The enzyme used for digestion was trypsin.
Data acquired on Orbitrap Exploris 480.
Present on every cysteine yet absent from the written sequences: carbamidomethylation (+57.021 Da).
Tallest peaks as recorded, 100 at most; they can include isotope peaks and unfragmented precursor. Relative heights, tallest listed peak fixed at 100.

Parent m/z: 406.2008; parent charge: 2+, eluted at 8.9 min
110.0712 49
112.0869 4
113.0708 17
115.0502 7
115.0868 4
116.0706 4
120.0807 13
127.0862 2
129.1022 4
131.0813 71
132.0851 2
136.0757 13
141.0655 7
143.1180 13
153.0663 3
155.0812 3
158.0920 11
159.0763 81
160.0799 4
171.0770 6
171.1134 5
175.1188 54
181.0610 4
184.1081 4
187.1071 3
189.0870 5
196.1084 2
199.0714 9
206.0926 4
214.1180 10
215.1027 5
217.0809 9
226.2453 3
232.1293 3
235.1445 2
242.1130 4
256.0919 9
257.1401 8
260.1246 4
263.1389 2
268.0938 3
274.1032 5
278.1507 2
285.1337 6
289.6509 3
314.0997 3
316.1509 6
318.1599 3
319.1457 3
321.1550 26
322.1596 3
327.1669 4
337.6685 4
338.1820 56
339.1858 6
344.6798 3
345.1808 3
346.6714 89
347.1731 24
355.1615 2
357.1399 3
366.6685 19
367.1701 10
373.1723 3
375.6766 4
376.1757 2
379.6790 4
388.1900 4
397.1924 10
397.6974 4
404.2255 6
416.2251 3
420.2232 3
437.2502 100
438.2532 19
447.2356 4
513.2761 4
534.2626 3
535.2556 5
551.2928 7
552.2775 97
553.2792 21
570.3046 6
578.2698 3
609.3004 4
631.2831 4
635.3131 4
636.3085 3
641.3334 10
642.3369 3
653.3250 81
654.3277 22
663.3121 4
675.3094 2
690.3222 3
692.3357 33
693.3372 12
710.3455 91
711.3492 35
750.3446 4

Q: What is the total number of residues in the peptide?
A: 7 amino acid residues.

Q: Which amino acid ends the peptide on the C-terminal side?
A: Arginine (R)

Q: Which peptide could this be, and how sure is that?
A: TGTDVYR
Estimated confidence: confident, 99%

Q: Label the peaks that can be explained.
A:
112.0869,imm. R-NH3
131.0813,a2
132.0851,a2 M+1
136.0757,imm. Y
141.0655,b2-H2O
158.0920,y1-NH3
159.0763,b2
160.0799,b2 M+1
175.1188,y1
187.1071,internal-DV-CO
189.0870,internal-TD-CO
199.0714,internal-TD-H2O
215.1027,internal-DV
217.0809,internal-TD
232.1293,a3
235.1445,internal-VY-CO
242.1130,b3-H2O
256.0919,internal-GTD-H2O
260.1246,b3
263.1389,internal-VY
274.1032,internal-GTD
316.1509,internal-TDV
318.1599,y5-H2O++
321.1550,y2-NH3
322.1596,y2-NH3 M+1
327.1669,y5++
338.1820,y2
339.1858,y2 M+1
346.6714,y6-H2O++
347.1731,y6-H2O++ M+1
357.1399,b4-H2O
373.1723,internal-GTDV
397.1924,p-H2O++
397.6974,p-H2O++ M+1
420.2232,y3-NH3
437.2502,y3
438.2532,y3 M+1
534.2626,y4-H2O
535.2556,y4-NH3
552.2775,y4
553.2792,y4 M+1
635.3131,y5-H2O
653.3250,y5
654.3277,y5 M+1
692.3357,y6-H2O
693.3372,y6-H2O M+1
710.3455,y6
711.3492,y6 M+1